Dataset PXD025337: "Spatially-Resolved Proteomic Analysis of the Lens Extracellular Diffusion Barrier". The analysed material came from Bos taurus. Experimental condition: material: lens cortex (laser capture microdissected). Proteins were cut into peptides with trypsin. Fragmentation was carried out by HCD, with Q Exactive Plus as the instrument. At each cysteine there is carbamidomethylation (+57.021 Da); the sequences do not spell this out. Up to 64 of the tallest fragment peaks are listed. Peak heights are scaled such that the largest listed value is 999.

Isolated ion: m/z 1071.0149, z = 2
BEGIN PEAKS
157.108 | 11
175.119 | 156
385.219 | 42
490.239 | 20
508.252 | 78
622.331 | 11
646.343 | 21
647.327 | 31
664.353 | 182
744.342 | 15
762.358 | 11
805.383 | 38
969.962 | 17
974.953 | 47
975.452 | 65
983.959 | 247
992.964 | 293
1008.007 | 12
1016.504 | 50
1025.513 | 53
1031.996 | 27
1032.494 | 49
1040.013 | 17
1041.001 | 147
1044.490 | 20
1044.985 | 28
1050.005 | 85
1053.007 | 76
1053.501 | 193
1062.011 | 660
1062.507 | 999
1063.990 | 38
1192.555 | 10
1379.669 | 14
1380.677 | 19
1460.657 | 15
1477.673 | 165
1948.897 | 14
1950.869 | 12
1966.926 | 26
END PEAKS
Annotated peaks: 175.119 y1, 508.252 y4, 664.353 y5, 992.964 y17^2, 385.219 b3, 805.383 b7, 1477.673 b13, 1966.926 b17, 983.959 b17^2, 157.108 y1-H2O, 490.239 y4-H2O, 646.343 y5-H2O, 647.327 y5-NH3, 762.358 y6-NH3, 1460.657 b13-NH3, 1948.897 b17-H2O, 974.953 b17-H2O^2, 975.452 b17-NH3^2, 1062.011 precursor-H2O^2, 1062.507 precursor-NH3^2
Candidate peptides:
#1 RVEFSGECLNLGDRGFER | 90%
Elemental formula: C90H141N29O30S
Mass error: +1.5 ppm
Cleavages seen: 6 of 17
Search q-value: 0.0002
From protein: Beta-crystallin B1 (CRYBB1, P07318)
Position in protein: 74-91
Organism: Bos taurus
Precursor neutral mass: 2140.015 Da
Order taken from the database: V2-E3, F4-E7, C8-D13, G15-E17